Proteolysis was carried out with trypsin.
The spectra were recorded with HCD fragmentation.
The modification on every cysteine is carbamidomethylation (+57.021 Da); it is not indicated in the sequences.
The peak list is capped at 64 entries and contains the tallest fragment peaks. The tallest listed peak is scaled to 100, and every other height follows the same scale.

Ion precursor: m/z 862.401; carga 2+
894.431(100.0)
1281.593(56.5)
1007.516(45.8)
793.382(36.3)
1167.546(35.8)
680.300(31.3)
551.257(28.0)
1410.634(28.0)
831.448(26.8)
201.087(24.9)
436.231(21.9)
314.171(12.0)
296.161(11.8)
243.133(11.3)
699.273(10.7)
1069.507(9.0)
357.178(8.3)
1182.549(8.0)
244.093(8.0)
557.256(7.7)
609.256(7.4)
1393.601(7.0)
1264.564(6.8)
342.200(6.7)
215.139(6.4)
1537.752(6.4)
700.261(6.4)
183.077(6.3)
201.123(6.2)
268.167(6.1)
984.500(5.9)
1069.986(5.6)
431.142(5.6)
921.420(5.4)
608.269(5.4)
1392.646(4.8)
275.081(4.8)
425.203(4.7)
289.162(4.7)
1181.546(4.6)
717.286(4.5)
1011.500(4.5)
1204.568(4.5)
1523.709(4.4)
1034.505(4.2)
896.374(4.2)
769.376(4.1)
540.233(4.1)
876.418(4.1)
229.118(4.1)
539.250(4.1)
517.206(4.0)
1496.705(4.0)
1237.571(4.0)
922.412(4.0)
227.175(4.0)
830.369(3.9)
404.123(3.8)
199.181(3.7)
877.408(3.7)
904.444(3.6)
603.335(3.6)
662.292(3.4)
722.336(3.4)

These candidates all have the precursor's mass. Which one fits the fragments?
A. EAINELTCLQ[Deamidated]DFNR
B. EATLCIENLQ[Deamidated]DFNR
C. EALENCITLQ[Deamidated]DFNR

EALENCITLQ[Deamidated]DFNR (C). The counts of b and y ions that match are 11 for A, 7 for B and 16 for C.

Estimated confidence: 0.99
What each peak is: 289.162 [y(2)] | 436.231 [y(3)] | 551.257 [y(4)] | 680.300 [y(5)] | 793.382 [y(6)] | 894.431 [y(7)] | 1007.516 [y(8)] | 1167.546 [y(9)] | 1281.593 [y(10)] | 1410.634 [y(11)] | 1523.709 [y(12)] | 201.087 [b(2)] | 314.171 [b(3)] | 557.256 [b(5)] | 717.286 [b(6)] | 830.369 [b(7)] | 662.292 [y(5)-H2O] | 876.418 [y(7)-H2O] | 877.408 [y(7)-NH3] | 1264.564 [y(10)-NH3] | 1393.601 [y(11)-NH3] | 183.077 [b(2)-H2O] | 296.161 [b(3)-H2O] | 425.203 [b(4)-H2O] | 539.250 [b(5)-H2O] | 540.233 [b(5)-NH3] | 699.273 [b(6)-H2O] | 700.261 [b(6)-NH3] | 215.139 [IT internal] | 243.133 [LE internal] | 244.093 [EN internal] | 275.081 [NC internal] | 357.178 [LEN internal] | 404.123 [ENC internal] | 517.206 [LENC internal]